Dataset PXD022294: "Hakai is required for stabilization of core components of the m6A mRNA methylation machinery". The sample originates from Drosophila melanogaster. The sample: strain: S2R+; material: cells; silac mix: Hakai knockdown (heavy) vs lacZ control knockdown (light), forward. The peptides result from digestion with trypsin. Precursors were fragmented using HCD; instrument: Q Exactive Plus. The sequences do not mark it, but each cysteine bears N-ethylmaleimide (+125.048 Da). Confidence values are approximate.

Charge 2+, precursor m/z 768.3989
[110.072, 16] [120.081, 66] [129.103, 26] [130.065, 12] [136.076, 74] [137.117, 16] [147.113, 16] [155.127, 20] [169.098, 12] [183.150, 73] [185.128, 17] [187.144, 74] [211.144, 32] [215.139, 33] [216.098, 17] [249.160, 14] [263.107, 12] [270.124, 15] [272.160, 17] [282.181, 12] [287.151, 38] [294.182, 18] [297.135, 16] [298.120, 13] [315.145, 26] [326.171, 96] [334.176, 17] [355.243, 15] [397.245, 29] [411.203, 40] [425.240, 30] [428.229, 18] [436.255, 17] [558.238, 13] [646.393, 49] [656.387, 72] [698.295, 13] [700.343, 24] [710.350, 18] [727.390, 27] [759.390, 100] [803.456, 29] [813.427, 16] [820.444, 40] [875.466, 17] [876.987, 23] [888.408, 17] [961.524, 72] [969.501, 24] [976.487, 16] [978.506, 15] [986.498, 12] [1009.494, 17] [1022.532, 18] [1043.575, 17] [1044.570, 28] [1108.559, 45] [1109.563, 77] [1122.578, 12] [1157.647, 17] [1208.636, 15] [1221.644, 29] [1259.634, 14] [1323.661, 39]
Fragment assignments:
155.13,y1
355.24,y3
656.39,y6
803.46,y7
961.52,y9
1108.56,y10
1221.64,y11
315.15,b2
428.23,b3
137.12,y1-H2O
1157.65,y11-CH4SO
297.14,b2-H2O
298.12,b2-NH3
411.20,b3-NH3
558.24,b4-NH3
287.15,a2
759.39,prec-H2O++
120.08,Imm-F
Possible peptides:
#1 QWLM[+15.9949]GTFPGFSIK[+8.0142] (secure)
PTMs: oxidation on M4 and a heavy SILAC label on K13; Molecular formula: C67[13C]6H106N14[15N]2O18S; Theoretical neutral mass: 1534.7734 Da; Intensity explained: 34%; Bonds covered: 7 of 12; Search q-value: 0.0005; Protein's organism: Drosophila melanogaster; Neutral mass: 1534.783 Da